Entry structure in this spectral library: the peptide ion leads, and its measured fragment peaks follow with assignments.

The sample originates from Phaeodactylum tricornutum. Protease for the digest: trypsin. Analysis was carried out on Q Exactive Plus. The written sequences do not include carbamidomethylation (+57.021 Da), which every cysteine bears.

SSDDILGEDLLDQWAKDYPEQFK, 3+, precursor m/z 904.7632
1. [405.124, 1000] = b(4)
2. [648.334, 652] = y(5)
3. [811.396, 472] = y(6)
4. [1041.995, 424] = y(17) 2+ 13C
5. [294.180, 329] = y(2)
6. [490.215, 320] = a(5)
7. [1125.560, 317] = y(9)
8. [518.206, 316] = b(5)
9. [201.123, 282] = internal DI-CO
10. [302.098, 277] = internal GED
11. [1041.496, 274] = y(17) 2+
12. [318.091, 244] = internal SDD
13. [926.424, 220] = y(7)
14. [1078.593, 219]
15. [1098.045, 218] = y(18) 2+
16. [387.113, 210] = b(4)-H2O
17. [229.117, 210] = internal DI
18. [1054.515, 200] = y(8)
19. [1311.624, 199] = y(10)
20. [290.099, 198] = b(3)
21. [1177.665, 189]
22. [415.181, 188] = internal LGED
23. [1555.718, 185] = y(12) 13C
24. [355.161, 169] = internal PEQ
25. [272.087, 168] = b(3)-H2O
26. [258.145, 165]
27. [1422.668, 160] = y(11)-NH3
28. [1554.718, 158] = y(12)
29. [344.144, 155] = internal DDI
30. [1178.651, 153]
31. [473.190, 151]
32. [1256.679, 148]
33. [405.212, 146] = y(3)-NH3
34. [834.410, 142] = y(13) 2+
35. [1315.728, 142]
36. [472.202, 139]
37. [1668.795, 135]
38. [500.201, 135] = b(5)-H2O
39. [528.266, 128]
40. [1114.118, 125]
41. [711.837, 125] = y(11)-NH3 2+
42. [1434.658, 123]
43. [231.060, 118] = internal DD
44. [215.138, 113]
45. [1013.497, 112]
46. [1057.544, 108]
47. [1175.650, 106]
48. [500.267, 105]
49. [1174.653, 105]
50. [1314.730, 100]
51. [243.132, 99]
52. [244.092, 99] = internal DQ
53. [357.175, 95] = internal LDQ
54. [298.140, 67]
55. [228.134, 65]
56. [422.238, 64] = y(3)
57. [203.066, 64] = internal SD
58. [200.103, 63]
59. [890.940, 63] = y(14) 2+
60. [1271.586, 63]
61. [286.140, 63]
62. [242.149, 61]
63. [1384.672, 61]
64. [212.103, 60]
Reliability: 99%

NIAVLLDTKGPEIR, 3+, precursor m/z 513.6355
1. [200.139, 1000] = a(2)
2. [571.320, 663] = y(5)
3. [129.102, 327]
4. [915.485, 305] = y(8)
5. [171.112, 256] = internal AV
6. [288.202, 242] = y(2)
7. [800.459, 240] = y(7)
8. [155.117, 220]
9. [228.134, 216] = b(2)
10. [284.196, 212] = internal IAV
11. [143.117, 211] = internal AV-CO
12. [183.112, 204]
13. [1028.571, 203] = y(9)
14. [175.119, 158] = y(1)
15. [141.102, 143]
16. [699.412, 132] = y(6)
17. [120.081, 124]
18. [199.180, 111] = internal LL-CO
19. [400.733, 102] = y(7) 2+
20. [299.170, 98] = b(3)
21. [656.384, 98] = y(12) 2+
22. [1141.656, 92] = y(10)
23. [136.075, 89]
24. [185.164, 77] = internal VL-CO
25. [342.200, 72] = internal LLD
26. [458.247, 72] = y(8) 2+
27. [230.149, 71] = internal TK
28. [213.086, 70]
29. [227.174, 61] = internal LL
30. [213.159, 59] = internal VL
31. [177.102, 50]
32. [620.862, 47] = y(11) 2+
33. [571.832, 45]
34. [239.175, 44]
35. [265.117, 43]
36. [782.433, 43]
37. [554.307, 42]
38. [215.138, 41]
39. [799.506, 41]
40. [110.071, 41]
41. [553.317, 39]
42. [669.347, 38]
43. [201.123, 37] = internal LD-CO
44. [185.128, 37] = internal IA
45. [240.134, 36]
46. [147.112, 36]
47. [350.210, 35] = y(6) 2+
48. [294.181, 34]
49. [897.479, 32] = y(8)-H2O
50. [155.081, 32] = internal GP
51. [290.186, 31]
52. [229.118, 31] = internal LD
53. [327.167, 30]
54. [127.086, 29] = internal GP-CO
55. [898.468, 29] = y(8)-NH3
56. [159.091, 29]
57. [1151.636, 28]
58. [212.138, 28] = internal TK-H2O
59. [130.086, 28]
60. [443.250, 27] = internal LLDT
61. [1010.554, 26] = y(9)-H2O
62. [282.143, 25] = b(3)-NH3
63. [211.106, 23] = b(2)-NH3
64. [197.128, 23]
Reliability: 99%

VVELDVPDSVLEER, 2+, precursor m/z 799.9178
1. [944.467, 1000] = y(8)
2. [199.144, 406] = b(2)
3. [171.149, 396] = a(2)
4. [328.186, 280] = b(3)
5. [1158.561, 253] = y(10)
6. [732.387, 239] = y(6)
7. [1043.536, 217] = y(9)
8. [556.297, 152] = b(5)
9. [175.119, 151] = y(1)
10. [358.161, 139] = internal ELD
11. [120.081, 128]
12. [169.133, 128] = internal VP-CO
13. [340.150, 117] = internal ELD-H2O
14. [229.118, 117] = internal VE
15. [1271.645, 116] = y(11)
16. [1400.689, 115] = y(12)
17. [304.161, 103] = y(2)
18. [457.229, 94] = internal VELD
19. [197.128, 89] = internal VP
20. [129.102, 88]
21. [225.123, 66] = internal EL-H2O
22. [136.075, 66]
23. [215.138, 56] = internal EL-CO
24. [201.123, 55] = internal VE-CO
25. [185.164, 51] = internal VL-CO
26. [242.149, 51]
27. [276.166, 48]
28. [314.171, 45]
29. [926.443, 44]
30. [373.209, 43]
31. [501.304, 39]
32. [187.107, 38] = internal SV
33. [213.159, 37] = internal VL
34. [1356.671, 37]
35. [1039.523, 37]
36. [439.218, 37]
37. [998.520, 36]
38. [147.112, 36]
39. [472.736, 36] = y(8) 2+
40. [159.091, 35]
41. [847.413, 35] = y(7)
42. [173.128, 35]
43. [546.288, 35] = y(4)
44. [284.160, 34]
45. [427.254, 33]
46. [411.224, 32]
47. [443.214, 31]
48. [542.285, 30]
49. [257.088, 30]
50. [245.129, 29]
51. [429.235, 28] = internal SVLE
52. [1000.517, 28]
53. [342.206, 27]
54. [243.132, 27] = internal EL
55. [538.286, 27] = b(5)-H2O
56. [110.071, 26]
57. [441.270, 26] = b(4)
58. [512.275, 25]
59. [1228.623, 25]
60. [143.118, 25]
61. [1122.566, 25]
62. [327.130, 24]
63. [511.281, 24]
64. [528.306, 23] = a(5)
Reliability: 99%

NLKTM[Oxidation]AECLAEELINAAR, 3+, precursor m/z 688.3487
1. [544.319, 1000] = y(5)
2. [915.487, 844] = y(8)
3. [657.404, 821] = y(6)
4. [986.525, 759] = y(9)
5. [431.235, 703] = y(4)
6. [242.185, 690] = internal LK
7. [175.118, 690] = y(1)
8. [786.446, 690] = y(7)
9. [200.139, 490] = a(2)
10. [201.123, 392]
11. [201.086, 370] = internal AE
12. [228.134, 348] = b(2)
13. [159.091, 340]
14. [270.180, 338]
15. [964.417, 304] = b(8)
16. [804.390, 290] = b(7)
17. [157.133, 265] = internal LA-CO
18. [211.144, 264]
19. [1057.606, 263]
20. [861.471, 261]
21. [147.112, 257]
22. [871.531, 240]
23. [897.477, 233] = y(8)-H2O
24. [758.442, 230]
25. [183.149, 230]
26. [173.128, 205]
27. [185.128, 200] = internal LA
28. [482.714, 190] = b(8) 2+
29. [1099.606, 187] = y(10)
30. [158.092, 180] = y(1)-NH3
31. [246.126, 178]
32. [896.986, 177]
33. [143.117, 169]
34. [414.209, 164] = y(4)-NH3
35. [675.347, 160] = b(6)
36. [215.138, 159] = internal EL-CO
37. [873.409, 157]
38. [411.212, 157]
39. [173.092, 154] = internal AE-CO
40. [199.180, 153]
41. [1194.673, 152]
42. [968.517, 146] = y(9)-H2O
43. [746.435, 144]
44. [1039.471, 143]
45. [187.107, 143]
46. [239.137, 142]
47. [737.291, 139]
48. [768.436, 139] = y(7)-H2O
49. [246.156, 134] = y(2)
50. [159.076, 133]
51. [243.133, 133] = internal EL
52. [851.400, 133]
53. [437.211, 131]
54. [212.102, 127]
55. [183.112, 123]
56. [288.201, 120]
57. [259.092, 86] = internal EE
58. [326.170, 86]
59. [155.117, 84]
60. [187.143, 84]
61. [171.113, 83]
62. [197.128, 82]
63. [233.164, 82]
64. [597.837, 81]
Reliability: 99%

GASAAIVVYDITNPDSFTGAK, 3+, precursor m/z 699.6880
1. [822.397, 1000] = y(8)
2. [207.112, 401] = internal SF-CO
3. [610.318, 298] = y(6)
4. [358.172, 294] = b(5)
5. [1037.485, 260] = y(10)
6. [936.437, 245] = y(9)
7. [258.123, 243]
8. [171.149, 221] = internal VV-CO
9. [198.087, 221] = b(3)-H2O
10. [269.124, 220] = b(4)-H2O
11. [376.219, 218] = y(4)
12. [411.701, 208] = y(8) 2+
13. [216.097, 207] = b(3)
14. [147.113, 196] = y(1)
15. [201.122, 191] = y(2)-NH3
16. [378.164, 187] = internal VYD
17. [911.454, 172]
18. [199.144, 170] = internal VV
19. [279.096, 169] = internal YD
20. [235.106, 168] = internal SF
21. [221.128, 167]
22. [1008.517, 161]
23. [187.086, 149]
24. [725.347, 148] = y(7)
25. [230.110, 141]
26. [175.119, 139]
27. [173.128, 138]
28. [213.159, 138] = internal IV
29. [340.161, 135] = b(5)-H2O
30. [185.128, 134] = internal AI
31. [159.076, 131] = internal AS
32. [471.252, 126] = b(6)
33. [171.112, 126]
34. [1220.571, 123]
35. [284.195, 121] = internal AIV
36. [328.148, 112]
37. [275.170, 110] = y(3)
38. [159.091, 109]
39. [570.325, 106] = b(7)
40. [185.164, 106] = internal IV-CO
41. [201.086, 106]
42. [262.150, 104] = y(5) 2+
43. [287.135, 103] = b(4)
44. [215.138, 99] = internal IT
45. [1265.603, 99] = y(12)
46. [157.133, 98] = internal AI-CO
47. [857.453, 95]
48. [213.086, 95] = internal PD
49. [272.120, 94]
50. [330.176, 94] = a(5)
51. [185.092, 93] = internal PD-CO
52. [313.152, 93] = internal TNP
53. [453.243, 92] = b(6)-H2O
54. [230.129, 92]
55. [928.489, 89]
56. [744.370, 88]
57. [197.127, 86] = internal IT-H2O
58. [249.159, 86]
59. [392.181, 84] = internal YDI
60. [212.102, 82] = internal NP
61. [343.196, 81] = internal SAAI
62. [1428.661, 80] = y(13)
63. [441.231, 78]
64. [312.160, 77]
Reliability: 99%

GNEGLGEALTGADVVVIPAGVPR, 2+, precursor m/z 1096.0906
1. [596.349, 1000] = y(6)
2. [1351.775, 622]
3. [1250.727, 466]
4. [1464.858, 322]
5. [1350.770, 299] = y(14)
6. [1535.888, 263]
7. [1249.731, 249] = y(13)
8. [709.434, 245] = y(7)
9. [1721.960, 232]
10. [1007.641, 173] = y(10) 13C
11. [1122.674, 167]
12. [808.501, 165] = y(8)
13. [272.171, 164] = y(2)
14. [908.571, 153] = y(9) 13C
15. [1006.643, 151] = y(10)
16. [907.572, 146] = y(9)
17. [1463.857, 136] = y(15)
18. [1193.713, 124]
19. [1121.665, 113] = y(11)
20. [341.108, 94] = b(4)-NH3
21. [1534.907, 92]
22. [715.380, 82]
23. [1664.936, 81]
24. [258.108, 75] = internal GEA
25. [426.194, 73]
26. [1192.716, 72]
27. [187.071, 71] = internal EG
28. [175.118, 69] = y(1)
29. [1720.938, 66]
30. [640.255, 65] = b(7)-NH3
31. [824.376, 61] = b(9)-NH3
32. [711.299, 61] = b(8)-NH3
33. [255.145, 59] = y(2)-NH3
34. [243.109, 59]
35. [428.260, 56] = y(4)
36. [325.186, 55] = internal PAGV
37. [172.070, 55] = b(2)
38. [454.190, 54] = b(5)-NH3
39. [693.280, 54]
40. [1318.737, 52]
41. [301.113, 52] = b(3)
42. [212.102, 48]
43. [443.224, 48] = a(5)
44. [319.160, 46]
45. [683.298, 46]
46. [1123.662, 45]
47. [1353.761, 45]
48. [358.134, 44] = b(4)
49. [471.219, 43] = b(5)
50. [244.092, 43] = internal NE
51. [300.154, 42] = internal EGL
52. [409.174, 41]
53. [797.388, 41]
54. [512.241, 41]
55. [204.133, 40]
56. [642.344, 40]
57. [925.436, 40]
58. [716.375, 39]
59. [468.207, 39]
60. [710.308, 39] = b(8)-H2O
61. [171.112, 38] = internal GL
62. [796.384, 38]
63. [841.398, 38] = b(9)
64. [1252.718, 37]
Reliability: 98%